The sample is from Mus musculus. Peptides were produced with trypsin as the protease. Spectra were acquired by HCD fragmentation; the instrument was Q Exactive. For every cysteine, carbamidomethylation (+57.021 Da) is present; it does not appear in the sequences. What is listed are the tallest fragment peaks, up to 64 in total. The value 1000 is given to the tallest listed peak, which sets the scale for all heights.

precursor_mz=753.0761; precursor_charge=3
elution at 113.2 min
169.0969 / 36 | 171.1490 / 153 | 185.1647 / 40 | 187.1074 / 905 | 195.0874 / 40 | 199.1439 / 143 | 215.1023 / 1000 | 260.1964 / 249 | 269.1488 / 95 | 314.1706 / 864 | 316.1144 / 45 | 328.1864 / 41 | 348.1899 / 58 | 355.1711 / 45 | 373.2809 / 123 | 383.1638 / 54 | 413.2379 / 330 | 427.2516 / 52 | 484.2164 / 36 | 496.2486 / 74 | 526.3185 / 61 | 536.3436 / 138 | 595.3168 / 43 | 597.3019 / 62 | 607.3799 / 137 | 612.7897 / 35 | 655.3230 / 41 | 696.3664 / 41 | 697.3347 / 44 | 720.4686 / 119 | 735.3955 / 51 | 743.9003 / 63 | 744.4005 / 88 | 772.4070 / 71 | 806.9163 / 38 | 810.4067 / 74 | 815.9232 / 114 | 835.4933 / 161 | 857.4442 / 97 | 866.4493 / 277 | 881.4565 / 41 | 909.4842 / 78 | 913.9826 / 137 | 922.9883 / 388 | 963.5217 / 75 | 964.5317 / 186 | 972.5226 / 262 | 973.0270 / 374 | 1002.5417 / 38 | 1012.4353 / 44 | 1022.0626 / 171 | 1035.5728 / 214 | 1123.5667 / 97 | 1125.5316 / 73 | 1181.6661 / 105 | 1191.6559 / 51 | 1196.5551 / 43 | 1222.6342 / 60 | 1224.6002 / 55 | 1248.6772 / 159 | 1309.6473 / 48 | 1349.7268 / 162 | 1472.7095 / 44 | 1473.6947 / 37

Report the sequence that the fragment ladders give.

In neutral form, the 3+ precursor at m/z 753.0761 has a mass of 2256.206 Da.

Here is the y series, read from the C-terminus and starting from water plus a proton (19.018):
y2 260.1964: +241.1786 = perhaps K + L/I (order unknown)
y3 373.2809: +113.0845 = L/I
y4 536.3436: +163.0627 = Y
y5 607.3799: +71.0363 = A
y6 720.4686: +113.0887 = L/I
y7 835.4933: +115.0247 = D
y8 964.5317: +129.0384 = E
y9 1035.5728: +71.0411 = A
y ion 1191.6559: +156.0831 = perhaps R, or G + V (order unknown)
y ion 1248.6772: +57.0213 = G
y ion 1349.7268: +101.0496 = T
Gap between the last y ion and the whole peptide (MH+): 907.49 = an unassigned stretch

The b series is read from the N-terminus and starts from a proton (1.007):
b2 215.1023: +214.0950 = perhaps D + V (order unknown)
b3 314.1706: +99.0683 = V
b4 413.2379: +99.0673 = V
b5 526.3185: +113.0806 = L/I
b ion 1123.5667: +597.2482 = an unassigned stretch
b ion 1222.6342: +99.0675 = V

From b 526.3185, y 1349.7268 and the neutral mass: 382.18 = an unassigned stretch
From b 1123.5667, y 1191.6559 and the neutral mass: 57.00 = G

These steps get as far as <gap 214.0950>VVL<gap 382.18>TGGVAEDLAYL<gap 241.1786>, leaving the gaps open. L = Leu or Ile.

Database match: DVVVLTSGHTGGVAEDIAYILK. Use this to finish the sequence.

214.0950 = DV (calculated 214.095)
382.18 = TSGH (calculated 382.160)
241.1786 = LK (calculated 241.179)
Total: 2256.200 Da calculated, 2256.206 Da from the precursor.

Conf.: high, 99%
Assignments:
VV-CO internal	171.1490
a2	187.1074
GH internal	195.0874
VV internal	199.1439
b2	215.1023
y2	260.1964
b3	314.1706
AED internal	316.1144
IAY internal	348.1899
y3	373.2809
TSGH internal	383.1638
b4	413.2379
b5	526.3185
y4	536.3436
y5	607.3799
y6	720.4686
y14²⁺	743.9003
y14²⁺ M+1	744.4005
y15²⁺	772.4070
y16-H2O²⁺	806.9163
y16²⁺	815.9232
y7	835.4933
y17-H2O²⁺	857.4442
y17²⁺	866.4493
y18-H2O²⁺	913.9826
y18²⁺	922.9883
y19-H2O²⁺	963.5217
y8	964.5317
y19²⁺	972.5226
y19²⁺ M+1	973.0270
y20²⁺	1022.0626
y9	1035.5728
b12	1123.5667
y11	1191.6559
b13	1222.6342
y12	1248.6772
y13	1349.7268